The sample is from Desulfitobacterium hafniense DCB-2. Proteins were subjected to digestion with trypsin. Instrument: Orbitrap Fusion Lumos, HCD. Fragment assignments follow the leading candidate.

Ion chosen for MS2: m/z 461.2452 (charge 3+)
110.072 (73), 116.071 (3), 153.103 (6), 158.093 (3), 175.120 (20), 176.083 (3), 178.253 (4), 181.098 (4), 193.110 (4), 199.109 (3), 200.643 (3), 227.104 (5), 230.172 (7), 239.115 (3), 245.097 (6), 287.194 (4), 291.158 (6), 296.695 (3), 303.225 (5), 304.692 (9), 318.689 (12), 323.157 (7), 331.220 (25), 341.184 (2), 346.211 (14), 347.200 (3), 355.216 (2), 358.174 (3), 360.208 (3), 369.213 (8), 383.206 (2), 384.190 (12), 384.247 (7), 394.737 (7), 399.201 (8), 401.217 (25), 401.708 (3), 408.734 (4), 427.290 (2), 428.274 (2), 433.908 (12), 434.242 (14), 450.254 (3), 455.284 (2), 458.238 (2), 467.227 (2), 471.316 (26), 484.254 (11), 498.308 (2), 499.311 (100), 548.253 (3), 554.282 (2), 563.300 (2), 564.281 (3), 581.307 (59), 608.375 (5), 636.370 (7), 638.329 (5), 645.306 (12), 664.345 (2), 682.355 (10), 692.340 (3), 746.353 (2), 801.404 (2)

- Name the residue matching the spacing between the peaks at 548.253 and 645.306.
  Difference 97.053, in line with proline (P) (residue mass 97.053).

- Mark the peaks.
  110.072,imm(H)
158.093,y1-NH3
175.120,y1
181.098,TP-H2O internal
199.109,TP internal
227.104,PE internal
230.172,tag ion
239.115,HT internal
245.097,PM[Oxidation] internal
291.158,y5-CH4SO²⁺
303.225,a1
318.689,b4²⁺
323.157,y5²⁺
331.220,b1
360.208,b5-H2O²⁺
369.213,b5²⁺
383.206,y3-H2O
384.190,y3-NH3
401.217,y3
408.734,b6-H2O²⁺
428.274,b2
471.316,a3
484.254,y4-CH4SO
499.311,b3
548.253,y4
581.307,y5-CH4SO
608.375,a4
636.370,b4
645.306,y5
682.355,y6-CH4SO
746.353,y6

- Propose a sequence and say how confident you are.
  [TMT6plex]-TPAHTPM[Oxidation]PER (almost certain, 99%)

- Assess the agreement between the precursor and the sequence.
  Calculated m/z: 461.2414; error: +8.3 ppm.

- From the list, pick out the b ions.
  b1, b2, b3, b4 and b5.

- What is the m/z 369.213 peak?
  m/z 369.213 = b5²⁺; the first 5 residues (TPAHT), charge 2+.

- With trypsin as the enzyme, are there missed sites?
  Missed sites: 0.